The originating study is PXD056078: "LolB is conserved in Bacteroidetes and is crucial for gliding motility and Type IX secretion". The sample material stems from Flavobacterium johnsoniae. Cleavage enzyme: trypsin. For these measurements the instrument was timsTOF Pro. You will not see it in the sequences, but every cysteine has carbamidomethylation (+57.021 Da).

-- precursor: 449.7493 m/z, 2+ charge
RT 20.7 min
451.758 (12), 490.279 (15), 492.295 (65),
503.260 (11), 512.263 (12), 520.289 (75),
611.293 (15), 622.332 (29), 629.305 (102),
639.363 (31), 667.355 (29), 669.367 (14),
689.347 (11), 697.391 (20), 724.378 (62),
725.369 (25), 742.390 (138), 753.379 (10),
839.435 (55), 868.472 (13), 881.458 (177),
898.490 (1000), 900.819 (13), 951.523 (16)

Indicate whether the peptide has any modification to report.
No.

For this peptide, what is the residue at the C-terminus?
Arginine, written R.

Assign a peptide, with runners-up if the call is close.
RLSYFGR - very strong

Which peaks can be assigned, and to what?
492.295	a4
503.260	b4-NH3
520.289	b4
611.293	y5-H2O
629.305	y5
639.363	a5
667.355	b5
724.378	b6
725.369	y6-NH3
742.390	y6
898.490	p

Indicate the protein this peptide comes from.
SusC/RagA family protein (BKM63_13130, A0A1J7CP80), residues 554 to 560; number of other genes with the same peptide: 1.

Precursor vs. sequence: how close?
The computed m/z is 449.7483; the error is therefore +2.2 ppm.

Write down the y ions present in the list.
y5 and y6.